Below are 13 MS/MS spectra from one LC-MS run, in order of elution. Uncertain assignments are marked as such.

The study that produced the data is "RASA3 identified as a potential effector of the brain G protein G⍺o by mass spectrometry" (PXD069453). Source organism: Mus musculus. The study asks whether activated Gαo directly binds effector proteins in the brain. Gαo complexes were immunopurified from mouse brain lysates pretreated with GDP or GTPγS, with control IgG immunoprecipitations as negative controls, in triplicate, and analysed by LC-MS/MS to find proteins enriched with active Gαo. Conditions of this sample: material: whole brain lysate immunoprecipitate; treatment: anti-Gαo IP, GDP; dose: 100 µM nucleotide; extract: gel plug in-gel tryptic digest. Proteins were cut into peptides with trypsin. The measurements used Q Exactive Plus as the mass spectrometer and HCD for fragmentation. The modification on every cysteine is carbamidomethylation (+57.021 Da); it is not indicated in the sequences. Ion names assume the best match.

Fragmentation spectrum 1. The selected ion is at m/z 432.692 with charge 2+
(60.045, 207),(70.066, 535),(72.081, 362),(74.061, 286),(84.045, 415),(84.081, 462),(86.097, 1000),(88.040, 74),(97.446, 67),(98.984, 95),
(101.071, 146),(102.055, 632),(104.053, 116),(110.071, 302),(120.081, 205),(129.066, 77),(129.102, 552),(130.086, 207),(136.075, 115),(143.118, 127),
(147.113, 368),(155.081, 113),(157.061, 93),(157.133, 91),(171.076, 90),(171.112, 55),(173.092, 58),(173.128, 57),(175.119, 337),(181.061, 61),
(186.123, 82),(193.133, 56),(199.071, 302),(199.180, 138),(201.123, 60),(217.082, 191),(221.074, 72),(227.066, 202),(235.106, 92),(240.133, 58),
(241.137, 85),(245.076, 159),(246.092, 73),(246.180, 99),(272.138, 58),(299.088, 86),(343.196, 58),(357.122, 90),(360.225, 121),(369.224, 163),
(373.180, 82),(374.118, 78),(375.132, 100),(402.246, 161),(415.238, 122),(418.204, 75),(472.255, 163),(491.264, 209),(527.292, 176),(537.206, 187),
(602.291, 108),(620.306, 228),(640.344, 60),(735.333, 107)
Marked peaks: [(102.06, "a1+"), (129.10, "y1-H2O+"), (84.08, "K-NH3 immonium"), (84.05, "E-H2O immonium"), (147.11, "y1+"), (72.08, "V immonium"), (620.31, "y5+"), (491.26, "y4+"), (60.05, "S immonium"), (130.09, "y1-NH3+"), (227.07, "b2-H2O+"), (217.08, "a2+"), (245.08, "b2+"), (360.23, "y3+"), (104.05, "M immonium"), (602.29, "y5-H2O+"), (735.33, "y6+"), (375.13, "EMN internal"), (246.18, "y2+"), (357.12, "EMN-H2O internal"), (374.12, "b3+"), (88.04, "D immonium"), (343.20, "y3-NH3+")]
Suggested sequence: (ac)-SDEMNVK [fairly confident]
Monoisotopic mass: 863.3695 Da
Matched intensity: 45%
Residues whose order the peaks leave open: none

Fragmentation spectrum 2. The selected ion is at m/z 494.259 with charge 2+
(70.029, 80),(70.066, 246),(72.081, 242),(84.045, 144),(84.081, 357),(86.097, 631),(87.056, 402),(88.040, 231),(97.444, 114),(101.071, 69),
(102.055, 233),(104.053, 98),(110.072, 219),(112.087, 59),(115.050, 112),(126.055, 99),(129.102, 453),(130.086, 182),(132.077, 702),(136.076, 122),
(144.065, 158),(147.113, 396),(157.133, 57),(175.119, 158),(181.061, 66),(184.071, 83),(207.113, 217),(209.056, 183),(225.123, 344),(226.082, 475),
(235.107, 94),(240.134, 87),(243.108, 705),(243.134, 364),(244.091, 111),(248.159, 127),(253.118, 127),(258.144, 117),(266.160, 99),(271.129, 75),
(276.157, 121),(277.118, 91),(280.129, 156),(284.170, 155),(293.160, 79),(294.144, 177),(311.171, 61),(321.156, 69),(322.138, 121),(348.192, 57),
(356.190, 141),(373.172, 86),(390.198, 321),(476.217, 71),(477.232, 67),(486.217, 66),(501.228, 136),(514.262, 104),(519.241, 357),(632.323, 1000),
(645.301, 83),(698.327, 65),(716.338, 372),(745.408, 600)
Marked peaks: [(632.32, "y5+"), (243.11, "b2+"), (86.10, "L/I immonium"), (745.41, "y6+"), (226.08, "b2-NH3+"), (129.10, "y1-H2O+"), (87.06, "a1+"), (147.11, "y1+"), (243.13, "LQ(deam) internal"), (84.08, "K-NH3 immonium"), (519.24, "y4+"), (390.20, "y3+"), (102.06, "E immonium"), (130.09, "y1-NH3+"), (84.05, "E-H2O immonium"), (356.19, "b3+"), (501.23, "y4-H2O+"), (276.16, "y2+"), (258.14, "y2-H2O+"), (244.09, "Q(deam)N internal"), (373.17, "y3-NH3+"), (101.07, "Q immonium"), (486.22, "LQ(deam)NE internal")]
Suggested sequence: NQILQ(deam)NEK [confident]
Monoisotopic mass: 986.5033 Da
Matched intensity: 56%
Residues whose order the peaks leave open: N1-Q2

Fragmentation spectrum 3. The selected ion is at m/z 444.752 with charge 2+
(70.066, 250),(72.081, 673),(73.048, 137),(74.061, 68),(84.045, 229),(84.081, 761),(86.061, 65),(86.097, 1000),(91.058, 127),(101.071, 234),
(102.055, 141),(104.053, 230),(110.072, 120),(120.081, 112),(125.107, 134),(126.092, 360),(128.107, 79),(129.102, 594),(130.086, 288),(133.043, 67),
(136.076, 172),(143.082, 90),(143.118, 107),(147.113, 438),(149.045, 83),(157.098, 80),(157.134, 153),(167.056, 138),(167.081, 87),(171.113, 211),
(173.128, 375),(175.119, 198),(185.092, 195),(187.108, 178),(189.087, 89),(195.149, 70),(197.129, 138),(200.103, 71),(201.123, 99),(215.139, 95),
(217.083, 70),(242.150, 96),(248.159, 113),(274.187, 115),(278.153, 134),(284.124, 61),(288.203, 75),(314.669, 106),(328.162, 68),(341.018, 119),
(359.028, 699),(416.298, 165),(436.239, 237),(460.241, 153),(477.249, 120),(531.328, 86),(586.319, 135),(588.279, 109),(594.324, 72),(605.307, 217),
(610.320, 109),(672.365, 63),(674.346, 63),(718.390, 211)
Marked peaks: [(86.10, "L/I immonium"), (84.08, "K-NH3 immonium"), (129.10, "y1-H2O+"), (147.11, "y1+"), (130.09, "y1-NH3+"), (436.24, "p-NH3++"), (101.07, "Q immonium"), (104.05, "M immonium"), (84.05, "Q-NH3 immonium"), (605.31, "y5+"), (171.11, "b1+"), (718.39, "y6+"), (278.15, "y2+"), (477.25, "y4+"), (588.28, "y5-NH3+"), (143.12, "a1+"), (242.15, "b4++"), (594.32, "b5-NH3+"), (328.16, "QAQ internal")]
Suggested sequence: (ac)-KLQAQMK [fairly confident]
Monoisotopic mass: 887.4899 Da
Matched intensity: 44%
Residues whose order the peaks leave open: none

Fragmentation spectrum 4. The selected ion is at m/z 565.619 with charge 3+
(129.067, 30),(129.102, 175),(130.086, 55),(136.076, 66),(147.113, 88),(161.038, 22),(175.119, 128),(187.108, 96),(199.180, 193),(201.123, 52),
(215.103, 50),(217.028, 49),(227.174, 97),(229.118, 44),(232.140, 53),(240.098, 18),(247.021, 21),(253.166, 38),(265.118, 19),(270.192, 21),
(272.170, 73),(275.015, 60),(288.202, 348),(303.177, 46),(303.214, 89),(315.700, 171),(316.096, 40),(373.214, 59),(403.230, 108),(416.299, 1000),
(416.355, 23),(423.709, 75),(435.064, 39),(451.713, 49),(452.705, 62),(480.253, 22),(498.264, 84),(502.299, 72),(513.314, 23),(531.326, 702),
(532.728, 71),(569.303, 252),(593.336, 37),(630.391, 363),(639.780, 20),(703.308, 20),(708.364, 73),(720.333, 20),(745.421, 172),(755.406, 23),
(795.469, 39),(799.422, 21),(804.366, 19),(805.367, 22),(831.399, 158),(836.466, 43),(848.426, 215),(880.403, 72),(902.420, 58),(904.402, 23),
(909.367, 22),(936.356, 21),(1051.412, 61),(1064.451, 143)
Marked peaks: no ion series assigned
Suggested sequence: no peptide assigned

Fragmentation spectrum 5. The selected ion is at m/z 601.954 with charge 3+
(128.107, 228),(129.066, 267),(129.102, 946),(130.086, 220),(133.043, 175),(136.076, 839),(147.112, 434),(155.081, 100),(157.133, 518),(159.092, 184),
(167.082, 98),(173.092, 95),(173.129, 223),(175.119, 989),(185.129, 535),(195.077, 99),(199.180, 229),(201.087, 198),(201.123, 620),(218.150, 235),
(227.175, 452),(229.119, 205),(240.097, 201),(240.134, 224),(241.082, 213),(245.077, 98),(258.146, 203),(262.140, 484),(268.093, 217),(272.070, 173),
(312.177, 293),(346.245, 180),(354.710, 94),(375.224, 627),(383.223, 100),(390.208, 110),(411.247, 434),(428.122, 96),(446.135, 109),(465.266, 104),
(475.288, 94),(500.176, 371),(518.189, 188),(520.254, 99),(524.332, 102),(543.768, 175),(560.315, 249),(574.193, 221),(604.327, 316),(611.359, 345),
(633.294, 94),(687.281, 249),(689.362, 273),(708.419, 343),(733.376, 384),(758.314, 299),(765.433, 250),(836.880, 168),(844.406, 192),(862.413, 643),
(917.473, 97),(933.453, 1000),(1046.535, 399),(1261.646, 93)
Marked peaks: [(933.45, "y8+"), (129.10, "y1-H2O+"), (862.41, "y7+"), (201.12, "y2-NH3+"), (185.13, "b2+"), (157.13, "a2+"), (147.11, "y1+"), (1046.54, "y9+"), (733.38, "y6+"), (604.33, "y5+"), (758.31, "b7+"), (218.15, "y2+"), (130.09, "y1-NH3+"), (844.41, "y7-H2O+"), (346.25, "y3+"), (133.04, "C(cam) immonium"), (836.88, "y15-H2O++"), (446.14, "ECS(-h2o)S internal"), (475.29, "y4+")]
Suggested sequence: IAECS(-h2o)SQLAEEEEKAK [doubtful]; IAE(-h2o)CSSQLAEEEEKAK [doubtful]; IAECSS(-h2o)QLAEEEEKAK [doubtful]
The peaks do not settle the modification site.

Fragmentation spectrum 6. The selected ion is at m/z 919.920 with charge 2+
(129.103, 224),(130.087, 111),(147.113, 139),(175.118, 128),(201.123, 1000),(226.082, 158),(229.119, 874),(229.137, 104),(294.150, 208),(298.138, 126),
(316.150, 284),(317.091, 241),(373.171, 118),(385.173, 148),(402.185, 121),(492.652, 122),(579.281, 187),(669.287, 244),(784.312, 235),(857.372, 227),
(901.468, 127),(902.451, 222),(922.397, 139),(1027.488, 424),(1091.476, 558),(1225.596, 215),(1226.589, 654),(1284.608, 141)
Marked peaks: [(201.12, "a2+"), (229.12, "b2+"), (1091.48, "y10+"), (316.15, "b3+"), (669.29, "y6+"), (784.31, "y7+"), (857.37, "y8-CH4SO+"), (129.10, "y1-H2O+"), (294.15, "y2+"), (385.17, "b4-H2O+"), (147.11, "y1+"), (298.14, "b3-H2O+"), (130.09, "y1-NH3+")]
Suggested sequence: DLSSSSGLGLHDSSSNM(ox)K with an M+1 precursor [fairly confident]
Monoisotopic mass: 1836.8160 Da
Matched intensity: 59%
Residues whose order the peaks leave open: D1-L2, S4-L8, G9-H11, S13-N16

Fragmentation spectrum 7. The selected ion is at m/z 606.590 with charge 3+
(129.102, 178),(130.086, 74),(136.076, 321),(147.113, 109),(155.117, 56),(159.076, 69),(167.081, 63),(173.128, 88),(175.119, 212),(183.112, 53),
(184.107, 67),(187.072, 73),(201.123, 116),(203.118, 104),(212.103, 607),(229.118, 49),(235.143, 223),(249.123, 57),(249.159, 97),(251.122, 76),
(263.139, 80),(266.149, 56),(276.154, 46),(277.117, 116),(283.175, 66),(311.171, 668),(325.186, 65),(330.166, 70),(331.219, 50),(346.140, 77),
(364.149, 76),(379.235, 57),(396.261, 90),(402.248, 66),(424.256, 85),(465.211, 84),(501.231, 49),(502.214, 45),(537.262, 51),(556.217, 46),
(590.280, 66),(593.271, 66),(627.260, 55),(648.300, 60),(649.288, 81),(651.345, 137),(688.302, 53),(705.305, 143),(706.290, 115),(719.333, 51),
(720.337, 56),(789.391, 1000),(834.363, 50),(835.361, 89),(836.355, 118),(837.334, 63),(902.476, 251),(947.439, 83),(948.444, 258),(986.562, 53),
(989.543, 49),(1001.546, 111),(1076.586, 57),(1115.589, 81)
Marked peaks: [(129.10, "y1-H2O+"), (705.31, "y6+"), (836.36, "y7+"), (147.11, "y1+"), (649.29, "b5+"), (251.12, "y4-H2O++"), (130.09, "y1-NH3+"), (590.28, "y5+"), (501.23, "y4-H2O+"), (276.15, "y2+"), (502.21, "b4+")]
Suggested sequence: KQ(deam)EDFMTTMDANEEK [tentative]; KQEDFMTTMDANEEK with an M+1 precursor [doubtful]
Deamidation and a 13C precursor both add about 1 Da.

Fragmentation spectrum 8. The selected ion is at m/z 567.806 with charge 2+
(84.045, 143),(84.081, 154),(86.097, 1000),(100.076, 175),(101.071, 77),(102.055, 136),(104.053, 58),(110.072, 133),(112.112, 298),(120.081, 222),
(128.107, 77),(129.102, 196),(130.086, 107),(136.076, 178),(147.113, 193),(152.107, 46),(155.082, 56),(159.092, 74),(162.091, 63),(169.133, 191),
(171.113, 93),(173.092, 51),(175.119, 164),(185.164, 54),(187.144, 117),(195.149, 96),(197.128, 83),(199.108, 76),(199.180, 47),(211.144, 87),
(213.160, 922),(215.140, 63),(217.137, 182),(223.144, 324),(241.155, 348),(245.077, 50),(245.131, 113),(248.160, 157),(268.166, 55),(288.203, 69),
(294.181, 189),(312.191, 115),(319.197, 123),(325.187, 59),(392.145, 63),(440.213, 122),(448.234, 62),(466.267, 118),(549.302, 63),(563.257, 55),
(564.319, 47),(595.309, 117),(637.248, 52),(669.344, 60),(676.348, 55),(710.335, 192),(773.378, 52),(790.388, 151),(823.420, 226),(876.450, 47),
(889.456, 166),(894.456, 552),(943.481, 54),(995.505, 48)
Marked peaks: [(86.10, "L/I immonium"), (213.16, "a2+"), (894.46, "y8+"), (241.16, "b2+"), (223.14, "b2-H2O+"), (112.11, "a1+"), (823.42, "y7+"), (120.08, "F immonium"), (129.10, "y1-H2O+"), (147.11, "y1+"), (710.34, "y6+"), (294.18, "b3-H2O+"), (248.16, "y2+"), (84.08, "K-NH3 immonium"), (84.05, "E-H2O immonium"), (102.06, "E immonium"), (319.20, "y3+"), (466.27, "y4+"), (595.31, "y5+"), (312.19, "b3+"), (130.09, "y1-NH3+"), (392.15, "DEF internal"), (669.34, "b6+"), (155.08, "TA-H2O internal"), (173.09, "TA internal"), (245.08, "DE internal"), (995.51, "y9+"), (876.45, "y8-H2O+")]
Suggested sequence: (+26)-ITALDEFATK [leaning]

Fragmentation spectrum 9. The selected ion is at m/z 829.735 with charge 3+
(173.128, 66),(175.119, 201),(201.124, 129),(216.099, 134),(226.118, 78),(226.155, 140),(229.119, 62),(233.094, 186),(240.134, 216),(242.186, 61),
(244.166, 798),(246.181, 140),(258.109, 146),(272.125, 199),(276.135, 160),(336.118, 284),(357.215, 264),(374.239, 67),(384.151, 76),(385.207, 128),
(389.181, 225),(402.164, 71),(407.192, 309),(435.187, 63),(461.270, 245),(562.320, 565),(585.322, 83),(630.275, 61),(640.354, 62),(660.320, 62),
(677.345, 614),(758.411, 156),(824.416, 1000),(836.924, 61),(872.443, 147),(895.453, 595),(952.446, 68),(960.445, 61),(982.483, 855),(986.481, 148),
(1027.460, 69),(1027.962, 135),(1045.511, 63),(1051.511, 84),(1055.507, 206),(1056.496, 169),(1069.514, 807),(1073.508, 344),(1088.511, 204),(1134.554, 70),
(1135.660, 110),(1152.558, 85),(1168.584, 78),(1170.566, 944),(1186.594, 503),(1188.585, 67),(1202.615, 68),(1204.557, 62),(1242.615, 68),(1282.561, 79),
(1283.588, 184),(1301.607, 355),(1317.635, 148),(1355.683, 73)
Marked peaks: [(824.42, "y7+"), (1170.57, "y11+"), (982.48, "y9+"), (1069.51, "y10+"), (677.35, "y6+"), (895.45, "y8+"), (562.32, "y5+"), (1186.59, "b11+"), (1301.61, "y12+"), (1073.51, "b10+"), (357.22, "b3+"), (461.27, "y4+"), (1055.51, "b10-H2O+"), (233.09, "MT internal"), (1283.59, "y12-H2O+"), (1317.64, "b12+"), (986.48, "b9+"), (246.18, "y2+"), (216.10, "SQ internal"), (201.12, "SL internal"), (1152.56, "y11-H2O+"), (1051.51, "y10-H2O+"), (585.32, "b5+"), (1168.58, "b11-H2O+"), (402.16, "N(deam)SQA internal"), (374.24, "y3+"), (173.13, "SL-CO internal"), (435.19, "AFDT internal"), (1045.51, "a10+"), (229.12, "DL internal"), (660.32, "y6-NH3+"), (242.19, "b2+")]
Suggested sequence: LKDLN(deam)SQADSLMTSSAFDTSQVK [fairly confident]; LKDLNSQ(deam)ADSLMTSSAFDTSQVK [doubtful]
The peaks do not settle the modification site.
Monoisotopic mass: 2486.1846 Da
Matched intensity: 66%
Residues whose order the peaks leave open: L1-K2, L4-N5, S6-D9, V22-K23

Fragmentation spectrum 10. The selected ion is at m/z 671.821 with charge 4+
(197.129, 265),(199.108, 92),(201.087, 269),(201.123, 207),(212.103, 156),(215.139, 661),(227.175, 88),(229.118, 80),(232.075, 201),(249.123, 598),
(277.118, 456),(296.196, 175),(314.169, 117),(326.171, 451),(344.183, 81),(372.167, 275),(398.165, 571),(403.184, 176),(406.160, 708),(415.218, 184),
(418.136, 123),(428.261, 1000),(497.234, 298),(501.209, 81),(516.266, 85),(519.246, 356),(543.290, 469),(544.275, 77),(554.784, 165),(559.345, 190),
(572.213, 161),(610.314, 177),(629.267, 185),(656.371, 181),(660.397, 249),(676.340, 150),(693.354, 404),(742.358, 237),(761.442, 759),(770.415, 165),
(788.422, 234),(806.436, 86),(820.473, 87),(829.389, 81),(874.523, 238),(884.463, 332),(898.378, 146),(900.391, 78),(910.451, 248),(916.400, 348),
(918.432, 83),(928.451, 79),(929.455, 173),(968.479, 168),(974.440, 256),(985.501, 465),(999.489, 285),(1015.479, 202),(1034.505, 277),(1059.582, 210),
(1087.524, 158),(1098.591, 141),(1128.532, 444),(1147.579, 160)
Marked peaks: [(761.44, "y7+"), (974.44, "b9+"), (660.40, "y6+"), (874.52, "y8+"), (559.35, "y5+"), (610.31, "y11++"), (1087.52, "b10+"), (544.28, "b10++")]
Suggested sequence: KKTDDDAEAICSMCNALTTAQ(deam)IVK [leaning]

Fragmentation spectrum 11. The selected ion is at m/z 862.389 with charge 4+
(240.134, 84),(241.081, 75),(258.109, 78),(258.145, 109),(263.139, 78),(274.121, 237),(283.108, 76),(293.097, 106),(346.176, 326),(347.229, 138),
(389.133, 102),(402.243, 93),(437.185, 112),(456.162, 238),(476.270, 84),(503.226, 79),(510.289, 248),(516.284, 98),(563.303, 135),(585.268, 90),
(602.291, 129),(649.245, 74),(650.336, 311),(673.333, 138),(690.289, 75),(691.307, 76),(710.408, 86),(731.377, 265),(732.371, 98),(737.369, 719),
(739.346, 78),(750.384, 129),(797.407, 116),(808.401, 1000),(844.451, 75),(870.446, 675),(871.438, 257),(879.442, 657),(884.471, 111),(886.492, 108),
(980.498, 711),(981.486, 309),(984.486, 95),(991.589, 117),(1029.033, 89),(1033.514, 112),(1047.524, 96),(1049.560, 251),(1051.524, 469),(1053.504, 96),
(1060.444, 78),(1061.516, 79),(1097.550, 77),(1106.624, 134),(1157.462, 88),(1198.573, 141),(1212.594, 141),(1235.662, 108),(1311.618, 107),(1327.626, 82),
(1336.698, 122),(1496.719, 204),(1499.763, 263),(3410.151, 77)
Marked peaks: [(870.45, "y7+"), (510.29, "y4+"), (1212.59, "y10+"), (347.23, "y3+"), (710.41, "y6+"), (1097.55, "y9+"), (690.29, "b6-H2O+")]
Suggested sequence: SSWVM(ox)TCAYAPSGNFVACGGLDNICSIYSLK with an M+2 precursor [tentative]; SSW(ox)VMTCAYAPSGNFVACGGLDNICSIYSLK with an M+2 precursor [doubtful]
The peaks do not settle the modification site.

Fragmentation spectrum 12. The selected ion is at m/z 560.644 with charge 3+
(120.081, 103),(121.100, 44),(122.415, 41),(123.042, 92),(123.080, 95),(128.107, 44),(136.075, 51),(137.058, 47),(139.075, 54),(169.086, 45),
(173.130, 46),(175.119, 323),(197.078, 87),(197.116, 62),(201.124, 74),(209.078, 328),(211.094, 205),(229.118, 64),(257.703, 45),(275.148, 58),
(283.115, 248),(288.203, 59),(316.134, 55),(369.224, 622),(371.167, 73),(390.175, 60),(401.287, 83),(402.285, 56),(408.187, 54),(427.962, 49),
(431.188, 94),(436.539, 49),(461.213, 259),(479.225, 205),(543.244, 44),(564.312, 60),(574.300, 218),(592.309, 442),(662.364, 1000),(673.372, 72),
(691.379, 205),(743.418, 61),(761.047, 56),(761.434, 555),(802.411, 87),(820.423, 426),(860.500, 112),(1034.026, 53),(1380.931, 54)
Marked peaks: [(662.36, "y5+"), (761.43, "y6+"), (592.31, "b5+"), (820.42, "b7+"), (175.12, "y1+"), (461.21, "b4-H2O+"), (574.30, "b5-H2O+"), (691.38, "b6+"), (479.23, "b4+"), (860.50, "y7+"), (802.41, "b7-H2O+"), (401.29, "y3+"), (201.12, "VT internal"), (673.37, "b6-H2O+"), (229.12, "VE internal"), (743.42, "y6-H2O+"), (390.18, "b3-H2O+"), (564.31, "a5+"), (288.20, "y2+"), (275.15, "b2-H2O+"), (408.19, "b3+"), (173.13, "VT-CO internal"), (128.11, "a1+")]
Suggested sequence: (ac)-LHDAIVEVVTCLLR [fairly confident]
Monoisotopic mass: 1678.9076 Da
Matched intensity: 62%
Residues whose order the peaks leave open: L1-D3, T10-C11

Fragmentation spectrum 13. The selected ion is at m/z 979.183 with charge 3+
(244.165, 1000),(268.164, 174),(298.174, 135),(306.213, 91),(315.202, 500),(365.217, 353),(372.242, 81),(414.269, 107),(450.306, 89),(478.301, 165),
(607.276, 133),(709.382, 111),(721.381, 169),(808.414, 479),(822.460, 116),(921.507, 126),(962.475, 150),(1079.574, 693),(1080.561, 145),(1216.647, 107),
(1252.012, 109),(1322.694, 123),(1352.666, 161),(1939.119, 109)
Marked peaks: [(244.17, "y2+"), (1079.57, "y11+"), (315.20, "y3+"), (808.41, "y8+"), (365.22, "b4+"), (268.16, "b3+"), (721.38, "y7+"), (478.30, "b5+"), (298.17, "y3-NH3+"), (921.51, "y9+"), (1322.69, "y14+"), (822.46, "b9+"), (709.38, "b8+"), (414.27, "y4+"), (450.31, "a5+")]
Suggested sequence: (+26)-LGAPISSGLSDLFDLTSGVGTLSGSYVAPK [tentative]